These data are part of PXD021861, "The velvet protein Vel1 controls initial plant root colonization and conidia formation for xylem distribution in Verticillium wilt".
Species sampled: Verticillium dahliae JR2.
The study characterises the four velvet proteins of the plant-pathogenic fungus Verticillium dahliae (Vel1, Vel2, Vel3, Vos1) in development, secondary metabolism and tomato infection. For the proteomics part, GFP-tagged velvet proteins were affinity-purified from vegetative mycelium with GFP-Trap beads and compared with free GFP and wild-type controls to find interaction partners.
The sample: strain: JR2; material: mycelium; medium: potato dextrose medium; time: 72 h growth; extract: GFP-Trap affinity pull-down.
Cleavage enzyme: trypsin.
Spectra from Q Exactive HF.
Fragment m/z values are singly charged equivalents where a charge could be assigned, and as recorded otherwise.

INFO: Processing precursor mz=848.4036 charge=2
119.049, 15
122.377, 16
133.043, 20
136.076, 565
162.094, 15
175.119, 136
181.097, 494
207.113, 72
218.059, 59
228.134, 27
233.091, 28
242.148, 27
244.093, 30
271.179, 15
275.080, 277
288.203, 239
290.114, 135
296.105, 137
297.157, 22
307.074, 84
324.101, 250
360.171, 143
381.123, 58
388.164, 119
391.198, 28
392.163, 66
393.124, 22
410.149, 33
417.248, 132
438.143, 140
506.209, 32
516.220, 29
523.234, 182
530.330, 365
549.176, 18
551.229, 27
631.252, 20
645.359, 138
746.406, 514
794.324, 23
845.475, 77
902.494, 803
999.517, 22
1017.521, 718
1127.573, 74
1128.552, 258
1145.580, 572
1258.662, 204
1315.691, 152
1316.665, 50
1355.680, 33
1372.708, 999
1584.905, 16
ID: YC(cam)GGLQDGVTDIELR (confidence 0.99)
Mods: carbamidomethylation on C2; Molecular formula: C71H114N20O26S; Theoretical neutral mass: 1694.7934 Da; Precursor error: -0.4 ppm; Matched intensity: 85%; Bonds covered: 13 of 14; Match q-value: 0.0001; Protein match: Sulfite oxidase (BJF96_g10197, A0A2J8CWI5); Residues: 228-242; Measured neutral mass: 1694.793 Da
Peak assignments: 175.119 y1 | 288.203 y2 | 417.248 y3 | 530.330 y4 | 645.359 y5 | 746.406 y6 | 845.475 y7 | 902.494 y8 | 1017.521 y9 | 1145.580 y10 | 1258.662 y11 | 1315.691 y12 | 1372.708 y13 | 324.101 b2 | 381.123 b3 | 438.143 b4 | 551.229 b5 | 271.179 y2-NH3 | 999.517 y9-H2O | 1127.573 y10-H2O | 1128.552 y10-NH3 | 1355.680 y13-NH3 | 296.105 a2 | 410.149 a4 | 523.234 a5 | 218.059 internal C(cam)G | 228.134 internal GGL | 242.148 internal LQ | 244.093 internal QD | 275.080 internal C(cam)GG | 388.164 internal C(cam)GGL | 133.043 immonium C(cam) | 136.076 immonium Y